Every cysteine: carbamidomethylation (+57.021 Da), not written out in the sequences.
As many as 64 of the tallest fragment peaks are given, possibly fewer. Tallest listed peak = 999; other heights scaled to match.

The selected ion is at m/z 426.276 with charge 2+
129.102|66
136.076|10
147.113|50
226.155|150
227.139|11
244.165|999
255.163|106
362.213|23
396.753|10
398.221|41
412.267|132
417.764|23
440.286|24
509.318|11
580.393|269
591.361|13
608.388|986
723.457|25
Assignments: {"y(1) +K": 147.113, "y(2) +P": 244.165, "y(4) +PV": 440.286, "b(4)": 412.267, "b(5) +P": 509.318, "b(5)++": 255.163, "b(6) +V": 608.388, "y(1)-H2O": 129.102, "y(2)-H2O": 226.155, "y(2)-NH3": 227.139, "b(6)-NH3": 591.361, "a(6)": 580.393, "prec-NH3++": 417.764}
Possible peptides: {"RAAIPVPK": "confident, 98%"}
Chemical formula: C39H70N12O9; Matched intensity: 96%; Measured neutral mass: 850.537 Da

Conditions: Fragmentation mode: HCD. Source: synthetic peptides.